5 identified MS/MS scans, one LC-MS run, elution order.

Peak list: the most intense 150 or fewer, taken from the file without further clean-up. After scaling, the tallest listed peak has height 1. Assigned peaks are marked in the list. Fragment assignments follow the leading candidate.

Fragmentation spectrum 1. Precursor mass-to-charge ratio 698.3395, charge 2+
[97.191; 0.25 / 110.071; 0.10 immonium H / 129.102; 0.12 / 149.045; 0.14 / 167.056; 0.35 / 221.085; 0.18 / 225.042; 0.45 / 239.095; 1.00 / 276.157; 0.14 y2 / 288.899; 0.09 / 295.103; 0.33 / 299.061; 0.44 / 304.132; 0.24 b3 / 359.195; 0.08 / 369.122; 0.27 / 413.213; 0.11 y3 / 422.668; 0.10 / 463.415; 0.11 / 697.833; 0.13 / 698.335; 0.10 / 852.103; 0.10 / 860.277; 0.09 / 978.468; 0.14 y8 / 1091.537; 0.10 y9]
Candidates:
1. M(ox)GVIAHEDIHKE via the M+1 peak - 85%
Protein's organism: Loxodonta africana

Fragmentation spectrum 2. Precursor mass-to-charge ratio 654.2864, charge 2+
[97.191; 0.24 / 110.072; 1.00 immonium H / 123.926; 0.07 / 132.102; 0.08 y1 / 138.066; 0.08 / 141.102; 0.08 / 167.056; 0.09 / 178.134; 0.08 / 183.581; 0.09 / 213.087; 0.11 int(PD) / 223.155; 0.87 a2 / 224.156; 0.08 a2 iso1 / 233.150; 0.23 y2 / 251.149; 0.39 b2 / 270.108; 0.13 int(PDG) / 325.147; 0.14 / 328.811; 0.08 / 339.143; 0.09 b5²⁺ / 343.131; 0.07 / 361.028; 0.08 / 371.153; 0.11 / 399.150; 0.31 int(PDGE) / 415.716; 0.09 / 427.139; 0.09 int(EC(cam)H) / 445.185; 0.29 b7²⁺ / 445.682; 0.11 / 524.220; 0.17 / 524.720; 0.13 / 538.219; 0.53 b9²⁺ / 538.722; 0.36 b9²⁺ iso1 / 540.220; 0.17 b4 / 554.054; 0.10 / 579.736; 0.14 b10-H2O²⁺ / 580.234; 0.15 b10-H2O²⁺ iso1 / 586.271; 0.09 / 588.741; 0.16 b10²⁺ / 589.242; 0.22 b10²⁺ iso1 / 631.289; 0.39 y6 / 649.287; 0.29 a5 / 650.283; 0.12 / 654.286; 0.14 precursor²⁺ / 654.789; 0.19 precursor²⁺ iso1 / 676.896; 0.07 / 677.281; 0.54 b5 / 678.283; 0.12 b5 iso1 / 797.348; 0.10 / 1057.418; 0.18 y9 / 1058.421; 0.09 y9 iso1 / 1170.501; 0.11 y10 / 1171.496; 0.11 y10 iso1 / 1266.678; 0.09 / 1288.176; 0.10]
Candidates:
1. HIEC(cam)HPDGETL - 99%

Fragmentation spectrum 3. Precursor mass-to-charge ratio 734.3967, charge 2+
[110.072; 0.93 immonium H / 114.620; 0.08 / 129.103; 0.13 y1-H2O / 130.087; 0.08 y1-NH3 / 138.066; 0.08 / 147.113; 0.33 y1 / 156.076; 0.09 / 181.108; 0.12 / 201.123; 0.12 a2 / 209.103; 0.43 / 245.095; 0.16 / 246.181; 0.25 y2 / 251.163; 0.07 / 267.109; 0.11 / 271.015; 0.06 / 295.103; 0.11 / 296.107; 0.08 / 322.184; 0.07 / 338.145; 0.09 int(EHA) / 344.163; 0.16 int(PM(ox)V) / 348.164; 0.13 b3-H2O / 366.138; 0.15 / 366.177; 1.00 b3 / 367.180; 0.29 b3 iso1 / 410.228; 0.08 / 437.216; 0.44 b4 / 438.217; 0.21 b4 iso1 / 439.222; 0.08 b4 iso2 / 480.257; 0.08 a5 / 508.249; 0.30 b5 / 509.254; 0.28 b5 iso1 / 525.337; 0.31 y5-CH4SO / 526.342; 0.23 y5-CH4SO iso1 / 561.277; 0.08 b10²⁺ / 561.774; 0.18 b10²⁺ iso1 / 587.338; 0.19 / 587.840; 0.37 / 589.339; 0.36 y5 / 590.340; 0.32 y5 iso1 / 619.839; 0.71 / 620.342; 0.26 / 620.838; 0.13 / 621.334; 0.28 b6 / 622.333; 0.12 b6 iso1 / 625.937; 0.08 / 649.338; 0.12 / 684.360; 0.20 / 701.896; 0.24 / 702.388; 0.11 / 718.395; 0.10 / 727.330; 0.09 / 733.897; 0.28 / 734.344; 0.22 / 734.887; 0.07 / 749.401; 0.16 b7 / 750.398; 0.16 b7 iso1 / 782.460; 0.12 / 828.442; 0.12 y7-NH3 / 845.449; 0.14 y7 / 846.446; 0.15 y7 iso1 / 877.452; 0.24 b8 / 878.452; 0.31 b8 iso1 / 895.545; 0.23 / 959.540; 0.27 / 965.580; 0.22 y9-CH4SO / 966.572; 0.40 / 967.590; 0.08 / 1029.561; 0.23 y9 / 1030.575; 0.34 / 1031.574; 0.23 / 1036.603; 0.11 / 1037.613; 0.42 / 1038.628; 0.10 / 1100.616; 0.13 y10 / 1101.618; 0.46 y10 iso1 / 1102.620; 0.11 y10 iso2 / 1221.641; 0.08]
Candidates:
1. VEHAALQQPM(ox)VVK via the M+2 peak - 95%
Protein's organism: Loxodonta africana

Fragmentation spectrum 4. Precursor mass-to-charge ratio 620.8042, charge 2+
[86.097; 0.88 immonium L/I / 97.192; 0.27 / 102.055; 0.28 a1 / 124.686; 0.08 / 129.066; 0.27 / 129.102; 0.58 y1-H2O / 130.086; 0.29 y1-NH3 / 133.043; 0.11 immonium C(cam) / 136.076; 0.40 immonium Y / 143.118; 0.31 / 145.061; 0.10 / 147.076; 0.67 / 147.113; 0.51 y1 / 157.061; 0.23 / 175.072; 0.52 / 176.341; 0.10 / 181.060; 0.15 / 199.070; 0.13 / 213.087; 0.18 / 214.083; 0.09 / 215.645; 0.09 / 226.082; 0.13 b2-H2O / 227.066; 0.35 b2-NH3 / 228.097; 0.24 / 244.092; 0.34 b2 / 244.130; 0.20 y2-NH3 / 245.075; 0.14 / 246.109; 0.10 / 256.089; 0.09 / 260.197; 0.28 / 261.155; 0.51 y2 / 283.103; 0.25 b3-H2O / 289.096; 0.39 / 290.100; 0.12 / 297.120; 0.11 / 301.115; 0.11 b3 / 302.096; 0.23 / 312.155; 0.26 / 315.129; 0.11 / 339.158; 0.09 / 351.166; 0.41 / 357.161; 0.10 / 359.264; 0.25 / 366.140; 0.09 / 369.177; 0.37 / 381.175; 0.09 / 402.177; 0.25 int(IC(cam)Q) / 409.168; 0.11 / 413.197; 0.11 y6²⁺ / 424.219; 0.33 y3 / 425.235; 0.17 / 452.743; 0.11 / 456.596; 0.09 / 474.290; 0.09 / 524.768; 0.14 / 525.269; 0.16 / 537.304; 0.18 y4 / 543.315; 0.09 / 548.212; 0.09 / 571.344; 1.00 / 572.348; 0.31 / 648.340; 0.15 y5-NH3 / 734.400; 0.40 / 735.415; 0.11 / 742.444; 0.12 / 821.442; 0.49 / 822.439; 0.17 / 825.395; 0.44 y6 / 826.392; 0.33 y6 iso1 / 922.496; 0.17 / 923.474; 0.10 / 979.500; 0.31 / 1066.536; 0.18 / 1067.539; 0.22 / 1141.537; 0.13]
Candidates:
1. ENGIC(cam)QLYNK via the M+2 peak - 90%

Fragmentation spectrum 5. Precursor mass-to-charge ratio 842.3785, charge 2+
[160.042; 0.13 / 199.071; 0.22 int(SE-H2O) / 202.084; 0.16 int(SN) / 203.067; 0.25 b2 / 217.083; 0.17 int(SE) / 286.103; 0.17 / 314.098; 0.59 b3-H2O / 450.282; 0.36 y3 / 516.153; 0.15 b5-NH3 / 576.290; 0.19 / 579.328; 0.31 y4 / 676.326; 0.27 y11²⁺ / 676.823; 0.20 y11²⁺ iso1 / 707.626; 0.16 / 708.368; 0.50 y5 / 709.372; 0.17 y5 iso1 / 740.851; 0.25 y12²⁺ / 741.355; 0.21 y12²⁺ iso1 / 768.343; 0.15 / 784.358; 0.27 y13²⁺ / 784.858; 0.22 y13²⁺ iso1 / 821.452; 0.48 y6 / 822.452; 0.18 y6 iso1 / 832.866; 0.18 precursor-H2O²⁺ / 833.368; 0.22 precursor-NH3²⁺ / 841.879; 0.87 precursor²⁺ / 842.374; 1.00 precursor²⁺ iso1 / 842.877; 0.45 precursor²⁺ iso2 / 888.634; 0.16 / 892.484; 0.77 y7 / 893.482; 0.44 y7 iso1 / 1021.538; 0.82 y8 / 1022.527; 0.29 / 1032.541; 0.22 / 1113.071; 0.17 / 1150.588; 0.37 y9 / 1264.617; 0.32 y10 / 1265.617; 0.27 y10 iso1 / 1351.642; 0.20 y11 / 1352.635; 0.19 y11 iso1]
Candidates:
1. DSESNEEALEEFRK via the M+1 peak - 99%
Protein's organism: Loxodonta africana

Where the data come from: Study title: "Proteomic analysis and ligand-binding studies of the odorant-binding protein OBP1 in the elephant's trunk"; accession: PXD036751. Derived from Loxodonta africana. Proteomic characterisation of proteins in African elephant trunk wash, focused on the odorant-binding protein OBP1 and its post-translational modifications (acetylation, phosphorylation, O-glycosylation). Trunk wash proteins were separated by SDS-PAGE or anion-exchange chromatography and analysed by nanoLC-MS/MS; recombinant OBP1 expressed in Pichia pastoris was compared for modifications and ligand binding. Peptides were produced with trypsin as the protease. Acquired on Q Exactive Plus with HCD.